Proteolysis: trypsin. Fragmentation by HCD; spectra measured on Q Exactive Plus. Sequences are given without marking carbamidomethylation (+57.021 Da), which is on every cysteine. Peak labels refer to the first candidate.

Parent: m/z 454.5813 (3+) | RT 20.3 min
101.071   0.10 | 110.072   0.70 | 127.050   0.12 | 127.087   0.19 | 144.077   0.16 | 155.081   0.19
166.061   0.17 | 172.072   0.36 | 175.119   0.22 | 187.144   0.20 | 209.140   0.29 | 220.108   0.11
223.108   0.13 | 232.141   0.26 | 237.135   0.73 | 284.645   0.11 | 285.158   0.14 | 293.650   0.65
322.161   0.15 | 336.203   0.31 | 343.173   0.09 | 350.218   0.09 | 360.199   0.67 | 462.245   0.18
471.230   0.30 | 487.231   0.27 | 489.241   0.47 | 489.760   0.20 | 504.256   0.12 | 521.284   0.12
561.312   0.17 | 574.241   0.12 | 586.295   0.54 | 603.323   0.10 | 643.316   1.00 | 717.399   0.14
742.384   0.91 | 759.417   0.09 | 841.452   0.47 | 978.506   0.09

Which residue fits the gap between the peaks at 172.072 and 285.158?
Between the peaks lies a gap of 113.086, matching leucine or isoleucine (L/I), for which the residue mass is 113.084.

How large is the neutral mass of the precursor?
1360.722 Da, from (m/z − 1.00728) × 3.

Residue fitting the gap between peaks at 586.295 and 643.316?
The difference is 57.021, which corresponds to glycine (G), residue mass 57.021.

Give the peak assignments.
643.316 (y6), 742.384 (y7), 237.135 (internal VH), 110.072 (H immonium), 360.199 (y3), 293.650 (y5^2), 586.295 (y5), 489.241 (y4), 841.452 (y8), 172.072 (b2), 336.203 (internal VHV), 471.230 (y4-H2O), 209.140 (internal VH-CO), 232.141 (y2), 175.119 (y1), 489.760 (y9^2), 127.087 (internal GP-CO), 155.081 (internal GP), 144.077 (a2), 322.161 (y6^2), 285.158 (b3), 521.284 (b5), 504.256 (b5-NH3), 284.645 (y5-H2O^2), 101.071 (Q immonium), 603.323 (b6-NH3), 978.506 (y9), 759.417 (b8-NH3), 350.218 (internal IVH), 343.173 (y3-NH3)

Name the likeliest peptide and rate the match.
1) NGIVHVVGPEQGR, probability 0.99

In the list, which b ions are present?
b2, b3 and b5.

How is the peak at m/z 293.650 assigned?
m/z: 293.650 | Ion: y5^2 | Description: the last 5 residues (PEQGR), charge 2+